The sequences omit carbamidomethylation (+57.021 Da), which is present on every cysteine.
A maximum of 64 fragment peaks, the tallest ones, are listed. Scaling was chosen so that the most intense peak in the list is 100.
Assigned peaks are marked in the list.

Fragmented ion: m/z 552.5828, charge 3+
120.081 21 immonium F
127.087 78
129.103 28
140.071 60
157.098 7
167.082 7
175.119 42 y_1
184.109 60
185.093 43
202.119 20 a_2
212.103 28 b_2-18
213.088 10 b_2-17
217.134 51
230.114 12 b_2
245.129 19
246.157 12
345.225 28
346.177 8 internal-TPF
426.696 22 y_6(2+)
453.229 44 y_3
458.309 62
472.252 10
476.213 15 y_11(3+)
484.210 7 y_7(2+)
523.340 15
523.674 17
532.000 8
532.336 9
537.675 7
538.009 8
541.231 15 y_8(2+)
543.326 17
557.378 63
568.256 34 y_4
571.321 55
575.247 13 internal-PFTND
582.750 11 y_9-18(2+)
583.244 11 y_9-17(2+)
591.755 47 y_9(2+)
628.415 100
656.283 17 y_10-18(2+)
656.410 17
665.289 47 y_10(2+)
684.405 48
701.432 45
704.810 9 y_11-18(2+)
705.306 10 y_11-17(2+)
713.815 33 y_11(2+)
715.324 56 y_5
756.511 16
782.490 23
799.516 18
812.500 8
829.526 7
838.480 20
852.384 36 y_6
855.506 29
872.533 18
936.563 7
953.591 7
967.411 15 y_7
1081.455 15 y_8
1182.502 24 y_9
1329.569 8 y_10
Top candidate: QTPFTNDHFDFMR
P(correct): 0.99
Modified residues: none
Calculated monoisotopic mass: 1654.7198 Da
Precursor error: +4.1 ppm
Explained intensity: 38%
Cleavages seen: 10 of 12
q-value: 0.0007
Measured neutral mass: 1654.727 Da
Stretches of unproven order: Q1-T2, F11-M12

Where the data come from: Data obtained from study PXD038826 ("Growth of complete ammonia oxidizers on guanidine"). Source organism: Candidatus Nitrospira inopinata. Protease for the digest: trypsin. Spectra were acquired by HCD fragmentation; the instrument was Q Exactive HF.